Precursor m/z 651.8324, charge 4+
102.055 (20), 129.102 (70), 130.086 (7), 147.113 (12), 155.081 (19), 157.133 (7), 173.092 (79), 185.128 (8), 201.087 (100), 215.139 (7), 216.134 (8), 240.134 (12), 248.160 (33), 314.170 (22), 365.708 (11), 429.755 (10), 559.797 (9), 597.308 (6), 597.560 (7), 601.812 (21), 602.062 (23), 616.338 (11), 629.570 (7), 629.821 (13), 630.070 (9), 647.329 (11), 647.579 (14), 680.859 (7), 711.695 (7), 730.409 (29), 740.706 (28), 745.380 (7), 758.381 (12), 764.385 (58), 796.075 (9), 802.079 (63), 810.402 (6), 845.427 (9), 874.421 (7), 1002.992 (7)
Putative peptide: AEIASKEKEEEELMEKPQKETK
ID confidence: very high, 99%
Modifications: none | Elemental formula: C110H186N28O42S | Calculated mass: 2603.3000 Da | Backbone bonds with an ion: 14 of 21 | Order not shown by the fragments: A1-E2, E7-K8, M14-E15, P17-E20
Annotated peaks:
ion	m/z
b2	201.087
a2	173.092
y1-H2O	129.102
y20³⁺	802.079
y19³⁺	764.385
y2	248.160
y6	730.409
y18³⁺	740.706
y20⁴⁺ iso1	602.062
b3	314.170
y20⁴⁺	601.812
imm(E)	102.055
precursor-NH3⁴⁺	647.579
y1	147.113
precursor-H2O⁴⁺	647.329
y6²⁺	365.708
y10²⁺	616.338
y7²⁺	429.755
y9²⁺	559.797
int IA	185.128
int SK	216.134
y14²⁺	874.421
y12²⁺	745.380
y16²⁺	1002.992
y11²⁺	680.859
int IA-CO	157.133
y17³⁺	711.695
y1-NH3	130.086

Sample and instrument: The analysed material came from Homo sapiens. Recorded for this sample: method: strong cation exchange fractionation; extract: strong cation exchange peptide fraction; fraction: SCX fraction 5. The proteins had been digested by trypsin. For these spectra the fragmentation method was HCD.